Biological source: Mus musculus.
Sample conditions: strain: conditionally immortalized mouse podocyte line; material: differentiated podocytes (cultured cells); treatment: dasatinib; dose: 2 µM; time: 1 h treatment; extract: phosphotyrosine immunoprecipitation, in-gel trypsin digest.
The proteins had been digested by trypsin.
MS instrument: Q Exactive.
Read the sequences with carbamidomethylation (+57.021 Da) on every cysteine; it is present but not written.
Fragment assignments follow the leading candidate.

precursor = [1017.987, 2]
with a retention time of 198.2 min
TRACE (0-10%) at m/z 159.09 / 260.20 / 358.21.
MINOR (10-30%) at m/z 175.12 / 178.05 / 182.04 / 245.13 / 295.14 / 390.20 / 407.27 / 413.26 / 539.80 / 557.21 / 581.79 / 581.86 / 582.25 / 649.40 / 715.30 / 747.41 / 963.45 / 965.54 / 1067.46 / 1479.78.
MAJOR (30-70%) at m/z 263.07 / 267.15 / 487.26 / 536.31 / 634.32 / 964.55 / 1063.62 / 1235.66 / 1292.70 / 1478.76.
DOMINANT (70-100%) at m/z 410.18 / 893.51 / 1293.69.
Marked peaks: y2 +LK 260.20, y3 +F 407.27, y4 +E 536.31, y5 +I 649.40, y7 +PF 893.51, y8 +A 964.55, y9 +V 1063.62, y11 +GD 1235.66, y12 +G 1292.70, y13 +W 1478.76, b2 +FF 295.14, b3 +D 410.18, b4 +M[+15.9949] 557.21, a2 267.15, PF internal 245.13, DM[+15.9949] internal 263.07, PFI internal 358.21, FIE internal 390.20, PFIE internal 487.26, PFIEF internal 634.32, PFIEFL internal 747.41, Imm-W 159.09
Putative peptide: FFDM[+15.9949]WGGDVAPFIEFLK
ID confidence: very high, 99%
Mods: oxidation on M4 | Monoisotopic mass: 2033.9597 Da | Bonds covered: 12 of 16 | Protein: Protein FAM3C (Fam3c, Q91VU0) | Position in protein: 121-137 | Organism: Mus musculus | Stretches of unproven order: G7-D8, P11-F12, L16-K17